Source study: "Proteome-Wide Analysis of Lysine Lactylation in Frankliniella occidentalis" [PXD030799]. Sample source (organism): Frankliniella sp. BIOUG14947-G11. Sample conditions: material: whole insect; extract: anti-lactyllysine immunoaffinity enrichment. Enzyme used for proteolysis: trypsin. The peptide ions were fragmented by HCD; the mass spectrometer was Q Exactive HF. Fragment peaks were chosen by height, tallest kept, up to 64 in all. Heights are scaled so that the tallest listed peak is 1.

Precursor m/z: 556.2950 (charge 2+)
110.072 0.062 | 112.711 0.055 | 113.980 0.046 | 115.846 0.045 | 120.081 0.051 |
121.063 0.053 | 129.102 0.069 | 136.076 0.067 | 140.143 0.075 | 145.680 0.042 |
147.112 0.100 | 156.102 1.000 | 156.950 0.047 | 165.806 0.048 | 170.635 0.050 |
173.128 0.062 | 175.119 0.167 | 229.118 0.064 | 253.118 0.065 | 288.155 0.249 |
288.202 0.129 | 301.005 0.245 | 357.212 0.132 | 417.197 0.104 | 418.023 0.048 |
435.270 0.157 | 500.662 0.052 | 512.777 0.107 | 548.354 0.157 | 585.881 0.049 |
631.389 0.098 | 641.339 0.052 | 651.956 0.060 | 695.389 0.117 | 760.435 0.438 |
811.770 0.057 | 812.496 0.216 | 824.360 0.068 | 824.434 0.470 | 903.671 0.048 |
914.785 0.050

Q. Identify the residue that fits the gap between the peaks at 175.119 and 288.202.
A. They sit 113.083 apart, and that matches leucine or isoleucine (L/I) (residue mass 113.084).

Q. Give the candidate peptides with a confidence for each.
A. SK[Lactyl]EM[Oxidation]LFIR (confidence 0.90)

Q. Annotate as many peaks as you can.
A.
* 120.081 = imm. F
* 175.119 = y1
* 288.155 = b2
* 288.202 = y2
* 417.197 = b3
* 435.270 = y3
* 512.777 = y7++
* 548.354 = y4
* 631.389 = y5-CH4SO
* 695.389 = y5
* 760.435 = y6-CH4SO
* 824.434 = y6

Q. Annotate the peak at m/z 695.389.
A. m/z 695.389 corresponds to y5, i.e. the last 5 residues (MLFIR), charge 1+.

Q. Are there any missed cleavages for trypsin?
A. There are none.